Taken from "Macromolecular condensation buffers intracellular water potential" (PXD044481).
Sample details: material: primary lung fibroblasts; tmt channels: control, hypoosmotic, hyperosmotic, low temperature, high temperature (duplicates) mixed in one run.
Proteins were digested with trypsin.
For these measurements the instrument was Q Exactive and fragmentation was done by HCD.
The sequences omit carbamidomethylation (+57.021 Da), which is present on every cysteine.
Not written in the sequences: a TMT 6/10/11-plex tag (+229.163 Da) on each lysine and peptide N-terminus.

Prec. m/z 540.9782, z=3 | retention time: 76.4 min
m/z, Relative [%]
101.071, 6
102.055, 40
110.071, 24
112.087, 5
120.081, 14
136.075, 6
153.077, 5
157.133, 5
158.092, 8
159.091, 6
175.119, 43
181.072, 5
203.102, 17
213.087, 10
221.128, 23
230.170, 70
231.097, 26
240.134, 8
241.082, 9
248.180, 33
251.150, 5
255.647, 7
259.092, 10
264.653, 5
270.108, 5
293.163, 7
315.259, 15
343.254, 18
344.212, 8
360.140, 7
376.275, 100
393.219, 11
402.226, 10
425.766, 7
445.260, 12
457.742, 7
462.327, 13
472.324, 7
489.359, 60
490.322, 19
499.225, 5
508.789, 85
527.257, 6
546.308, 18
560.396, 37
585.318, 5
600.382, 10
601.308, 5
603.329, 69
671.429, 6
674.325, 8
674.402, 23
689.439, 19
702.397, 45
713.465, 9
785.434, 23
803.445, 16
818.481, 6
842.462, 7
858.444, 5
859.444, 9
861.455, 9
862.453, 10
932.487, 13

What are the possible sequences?
NTTGVTEEALK, very high

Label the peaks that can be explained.
376.275: y1; 489.359: y2; 560.396: y3; 689.439: y4; 818.481: y5; 344.212: b1; 445.260: b2; 546.308: b3; 603.329: b4; 702.397: b5; 803.445: b6; 932.487: b7; 671.429: y4-H2O; 585.318: b4-H2O; 785.434: b6-H2O; 674.402: a5; 360.140: int. TEE; 102.055: immonium E; 230.170: intact tag